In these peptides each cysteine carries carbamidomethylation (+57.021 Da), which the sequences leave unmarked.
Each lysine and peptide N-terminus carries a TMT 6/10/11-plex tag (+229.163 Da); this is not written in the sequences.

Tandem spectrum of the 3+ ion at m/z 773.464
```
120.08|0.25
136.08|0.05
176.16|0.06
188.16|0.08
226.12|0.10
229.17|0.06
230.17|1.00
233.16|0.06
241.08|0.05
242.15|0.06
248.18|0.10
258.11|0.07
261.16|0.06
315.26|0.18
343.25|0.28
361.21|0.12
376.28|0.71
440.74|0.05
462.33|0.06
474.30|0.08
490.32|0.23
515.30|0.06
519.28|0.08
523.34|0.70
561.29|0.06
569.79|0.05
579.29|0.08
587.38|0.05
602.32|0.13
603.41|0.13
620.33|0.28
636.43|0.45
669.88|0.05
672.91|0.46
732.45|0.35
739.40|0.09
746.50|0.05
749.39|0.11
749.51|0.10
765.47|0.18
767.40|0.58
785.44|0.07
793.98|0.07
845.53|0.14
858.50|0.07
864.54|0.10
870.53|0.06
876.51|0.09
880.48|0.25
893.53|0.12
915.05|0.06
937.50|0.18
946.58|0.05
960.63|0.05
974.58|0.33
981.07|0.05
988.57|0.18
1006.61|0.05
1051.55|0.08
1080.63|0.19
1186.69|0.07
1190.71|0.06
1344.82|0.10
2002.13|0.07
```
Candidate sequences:
- LFLELEPQVRDIIFK, firm
Elemental formula: C105[13C]8H182N22[15N]2O27; Matched intensity: 62%; Bonds covered: 11 of 14; Protein match: COP9 signalosome complex subunit 1 (GPS1, Q13098)
Fragment matches:
imm. F	120.08
int PQ	226.12
cleaved tag	230.17
int FL-CO	233.16
int FL	261.16
a1	315.26
b1	343.25
y1	376.28
a2	462.33
b2	490.32
y2	523.34
b3	603.41
y3	636.43
y9²⁺	672.91
b4	732.45
y4	749.51
b11²⁺	785.44
y11²⁺	793.98
b5	845.53
y12²⁺	858.50
y5	864.54
y13²⁺	915.05
a6	946.58
b6	974.58
y14²⁺	988.57
y9	1344.82

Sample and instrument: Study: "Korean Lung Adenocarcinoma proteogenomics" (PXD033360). Organism of origin: Homo sapiens. Sample details: material: lung tissue; clinical group: never-smoker lung adenocarcinoma without EGFR or ALK alteration; extract: tryptic peptides, high-pH reversed-phase fraction, global proteome; fraction: 21. The digesting enzyme was trypsin. Data were collected with HCD fragmentation on Q Exactive.